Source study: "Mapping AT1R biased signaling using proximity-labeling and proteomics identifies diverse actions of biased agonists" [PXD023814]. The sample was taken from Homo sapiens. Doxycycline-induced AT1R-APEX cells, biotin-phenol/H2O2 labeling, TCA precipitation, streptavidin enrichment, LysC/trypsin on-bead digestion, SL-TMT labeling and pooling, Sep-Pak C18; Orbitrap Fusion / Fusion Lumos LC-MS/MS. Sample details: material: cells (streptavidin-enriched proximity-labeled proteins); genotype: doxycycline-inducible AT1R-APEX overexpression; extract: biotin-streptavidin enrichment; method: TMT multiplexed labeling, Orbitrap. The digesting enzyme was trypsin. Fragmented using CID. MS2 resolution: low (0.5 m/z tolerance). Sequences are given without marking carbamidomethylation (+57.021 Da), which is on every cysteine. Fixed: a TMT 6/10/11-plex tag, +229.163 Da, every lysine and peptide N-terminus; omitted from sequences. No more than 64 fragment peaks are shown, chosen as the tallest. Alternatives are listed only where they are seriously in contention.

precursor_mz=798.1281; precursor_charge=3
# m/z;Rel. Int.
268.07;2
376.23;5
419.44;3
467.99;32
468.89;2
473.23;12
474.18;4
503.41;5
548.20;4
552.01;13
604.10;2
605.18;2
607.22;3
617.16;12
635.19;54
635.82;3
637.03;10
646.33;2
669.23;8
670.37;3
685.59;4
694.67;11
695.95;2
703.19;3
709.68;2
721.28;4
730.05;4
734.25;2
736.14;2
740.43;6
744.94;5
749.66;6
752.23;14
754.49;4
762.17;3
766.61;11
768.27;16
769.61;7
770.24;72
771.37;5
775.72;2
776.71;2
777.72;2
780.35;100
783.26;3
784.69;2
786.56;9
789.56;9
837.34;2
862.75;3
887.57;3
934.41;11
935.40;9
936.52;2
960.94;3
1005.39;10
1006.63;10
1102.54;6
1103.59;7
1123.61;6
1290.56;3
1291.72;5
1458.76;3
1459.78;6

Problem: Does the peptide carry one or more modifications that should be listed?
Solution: No reportable modification.

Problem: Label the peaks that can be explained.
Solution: {"467.99": "y7^2 or b8^2", "552.01": "b10^2 or y9^2", "473.23": "y2", "934.41": "b8 or y7", "694.67": "y12^2 or b13^2", "637.03": "y11-H2O^2 or b12-H2O^2", "1005.39": "b9 or y8", "669.23": "b5", "740.43": "y5", "376.23": "y1", "474.18": "y2+i", "670.37": "b5+i", "837.34": "y6"}

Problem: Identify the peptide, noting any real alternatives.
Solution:
  AEPAAPPAAPSTPAPPPAVPK: 0.99